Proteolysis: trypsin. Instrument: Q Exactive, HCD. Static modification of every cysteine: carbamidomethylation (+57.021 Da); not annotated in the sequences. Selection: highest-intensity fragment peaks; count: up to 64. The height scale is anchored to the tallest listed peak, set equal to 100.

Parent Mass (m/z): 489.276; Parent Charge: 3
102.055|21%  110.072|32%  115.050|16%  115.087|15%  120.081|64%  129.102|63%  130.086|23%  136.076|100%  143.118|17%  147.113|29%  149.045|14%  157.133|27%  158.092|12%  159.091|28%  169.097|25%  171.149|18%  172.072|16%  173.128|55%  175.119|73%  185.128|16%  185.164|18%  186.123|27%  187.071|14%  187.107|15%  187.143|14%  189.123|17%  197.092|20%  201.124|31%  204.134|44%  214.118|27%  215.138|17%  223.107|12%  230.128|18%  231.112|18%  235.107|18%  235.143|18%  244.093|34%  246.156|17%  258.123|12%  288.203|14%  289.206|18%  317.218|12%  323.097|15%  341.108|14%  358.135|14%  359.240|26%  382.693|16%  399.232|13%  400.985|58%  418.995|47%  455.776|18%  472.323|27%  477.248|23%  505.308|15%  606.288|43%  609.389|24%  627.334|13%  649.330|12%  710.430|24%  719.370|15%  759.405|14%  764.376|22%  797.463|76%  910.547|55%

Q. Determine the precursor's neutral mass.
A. The neutral mass is 1464.806 Da, from (m/z − 1.00728) × 3.

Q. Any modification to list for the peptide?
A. No modifications to list.

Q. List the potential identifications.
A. VNGGEVLSTHIIAR
Estimated confidence: near certain

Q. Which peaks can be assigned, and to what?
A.
ion	m/z
E immonium	102.055
H immonium	110.072
y1-NH3	158.092
y1	175.119
a2	186.123
b2-NH3	197.092
b2	214.118
int(GGE)	244.093
y2	246.156
int(NGGE)	358.135
y3	359.240
y7 2+	399.232
y8 2+	455.776
y4	472.323
y9 2+	505.308
y6	710.430
y7	797.463
y8	910.547

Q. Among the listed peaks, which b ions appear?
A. b2.

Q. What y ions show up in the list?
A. y1, y2, y3, y4, y6, y7, y8 and y9.